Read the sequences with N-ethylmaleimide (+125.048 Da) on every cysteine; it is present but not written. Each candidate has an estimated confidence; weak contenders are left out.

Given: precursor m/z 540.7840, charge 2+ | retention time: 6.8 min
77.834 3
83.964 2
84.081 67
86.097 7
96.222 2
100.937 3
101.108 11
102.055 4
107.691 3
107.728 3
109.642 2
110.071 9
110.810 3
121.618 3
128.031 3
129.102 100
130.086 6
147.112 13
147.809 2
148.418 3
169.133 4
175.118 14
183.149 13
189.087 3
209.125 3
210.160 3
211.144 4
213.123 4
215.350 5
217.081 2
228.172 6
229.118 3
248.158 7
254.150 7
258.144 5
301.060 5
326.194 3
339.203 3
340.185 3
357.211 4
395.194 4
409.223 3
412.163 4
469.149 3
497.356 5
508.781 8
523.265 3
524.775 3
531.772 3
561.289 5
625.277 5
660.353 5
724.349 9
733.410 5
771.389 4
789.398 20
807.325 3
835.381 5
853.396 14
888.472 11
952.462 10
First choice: KVEVTEM[Oxidation]TK 99%
Mods: oxidation on M7 | Formula: C45H81N11O17S | Calculated mass: 1079.5533 Da | Cleavages seen: 7 of 8 | Neutral mass: 1079.553 Da
Labelled peaks:
- Imm-K-NH3, 84.081
- a1+, 101.108
- Imm-E, 102.055
- y1-H2O+, 129.102
- y1-NH3+, 130.086
- y1+, 147.112
- b2-H2O+, 210.160
- b2-NH3+, 211.144
- b2+, 228.172
- y2+, 248.158
- b3-H2O+, 339.203
- b3-NH3+, 340.185
- b3+, 357.211
- y3+, 395.194
- prec-CH4SO++, 508.781
- prec-H2O++, 531.772
- y5-CH4SO+, 561.289
- y5+, 625.277
- y6-CH4SO+, 660.353
- y6+, 724.349
- y7-CH4SO+, 789.398
- y7-H2O+, 835.381
- y7+, 853.396
- y8+, 952.462

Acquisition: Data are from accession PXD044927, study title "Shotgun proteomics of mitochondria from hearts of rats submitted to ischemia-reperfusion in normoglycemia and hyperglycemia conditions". Origin (species): Rattus norvegicus. The proteins were cleaved with trypsin. Recorded on Q Exactive HF.